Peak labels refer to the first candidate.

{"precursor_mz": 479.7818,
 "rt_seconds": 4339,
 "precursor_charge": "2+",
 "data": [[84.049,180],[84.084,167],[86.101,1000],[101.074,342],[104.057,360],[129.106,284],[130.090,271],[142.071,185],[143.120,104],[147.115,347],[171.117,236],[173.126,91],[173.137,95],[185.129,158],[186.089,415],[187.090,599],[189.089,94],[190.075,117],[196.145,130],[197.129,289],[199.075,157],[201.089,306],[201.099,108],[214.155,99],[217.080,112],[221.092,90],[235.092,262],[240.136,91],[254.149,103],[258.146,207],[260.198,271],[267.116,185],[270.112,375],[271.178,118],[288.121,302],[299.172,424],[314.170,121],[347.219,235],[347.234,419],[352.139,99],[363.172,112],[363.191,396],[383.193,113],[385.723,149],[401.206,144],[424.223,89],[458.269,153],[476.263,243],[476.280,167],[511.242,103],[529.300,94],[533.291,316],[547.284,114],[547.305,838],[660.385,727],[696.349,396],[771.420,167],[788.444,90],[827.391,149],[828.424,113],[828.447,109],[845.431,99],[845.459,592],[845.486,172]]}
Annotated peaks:
ion	m/z
y1	147.115
y2	260.198
y3	347.234
y4	476.263
y5	547.305
y6	660.385
y7	788.444
y8	845.486
b3	299.172
y4-18	458.269
y5-18	529.300
y7-17	771.420
y7-18^2	385.723
y8-17	828.447
a2	143.120
a3	271.178
internal AES	288.121
internal IAE	314.170
internal IAES	401.206
Sequences that fit:
  LGQIAESLK - secure
Modifications: none
Theoretical neutral mass: 957.5495 Da
Error: -0.5 ppm
Cleavages seen: 8 of 8
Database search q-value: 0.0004
Protein: Hop family outer membrane protein HopG (hopG, A0ABD7CAV0)
Residues: 236-244
Species: Helicobacter pylori
Precursor neutral mass: 957.549 Da
Stretches of unproven order: none

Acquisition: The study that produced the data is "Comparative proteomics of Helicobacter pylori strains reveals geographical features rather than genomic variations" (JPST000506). Protease for the digest: trypsin.